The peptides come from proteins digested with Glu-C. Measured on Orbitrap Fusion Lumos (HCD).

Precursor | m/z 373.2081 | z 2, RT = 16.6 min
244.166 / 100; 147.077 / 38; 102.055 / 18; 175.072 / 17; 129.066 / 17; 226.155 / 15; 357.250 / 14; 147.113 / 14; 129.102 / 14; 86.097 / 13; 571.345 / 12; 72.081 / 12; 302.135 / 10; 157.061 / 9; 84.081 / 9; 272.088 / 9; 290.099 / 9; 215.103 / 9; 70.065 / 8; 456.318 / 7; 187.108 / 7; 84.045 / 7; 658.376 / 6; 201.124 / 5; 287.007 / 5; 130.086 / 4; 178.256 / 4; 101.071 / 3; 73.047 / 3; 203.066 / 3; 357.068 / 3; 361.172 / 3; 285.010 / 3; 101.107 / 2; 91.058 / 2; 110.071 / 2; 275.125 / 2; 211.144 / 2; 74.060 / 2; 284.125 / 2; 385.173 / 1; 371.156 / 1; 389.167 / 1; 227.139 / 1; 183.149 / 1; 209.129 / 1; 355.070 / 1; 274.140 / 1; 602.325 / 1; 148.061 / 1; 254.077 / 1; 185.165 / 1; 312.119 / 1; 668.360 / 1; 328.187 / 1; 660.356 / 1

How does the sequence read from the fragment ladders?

Precursor m/z 373.2081 at 2+ works out to 744.402 Da neutral mass.

y ions in order from the C-terminus, measured from water plus a proton (19.018):
y1 147.113: +128.095 = K
y2 244.166: +97.053 = P
y3 357.250: +113.084 = L/I
y4 456.318: +99.068 = V
y5 571.345: +115.027 = D
y6 658.376: +87.031 = S
MH+ - last y ion: 87.03 = S

b-ion series, N-terminus onward, starting at 1.007 (a proton):
b2 175.072: +174.065 = a mass that would fit S + S
b3 290.099: +115.027 = D
b4 389.167: +99.068 = V
Going from the last b ion to the whole peptide (MH+ minus water): 338.23 = unidentified residues

Matched peptide: SSDVLPK. Calculated mass: 744.402 Da. Caveat: nothing in these steps tells L from I.

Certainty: near certain
Fragment assignments: 70.07 -> imm(P), 72.08 -> imm(V), 84.08 -> imm(K-NH3), 86.10 -> imm(L/I), 101.11 -> imm(K), 129.10 -> y1-H2O+, 130.09 -> y1-NH3+, 147.08 -> a2+, 147.11 -> y1+, 157.06 -> b2-H2O+, 175.07 -> b2+, 183.15 -> int. LP-CO, 187.11 -> int. DV-CO, 203.07 -> int. SD, 211.14 -> int. LP, 215.10 -> int. DV, 226.16 -> y2-H2O+, 227.14 -> y2-NH3+, 244.17 -> y2+, 272.09 -> b3-H2O+, 284.13 -> int. SDV-H2O, 290.10 -> b3+, 302.14 -> int. SDV, 328.19 -> int. DVL, 357.25 -> y3+, 361.17 -> a4+, 371.16 -> b4-H2O+, 389.17 -> b4+, 456.32 -> y4+, 571.35 -> y5+, 658.38 -> y6+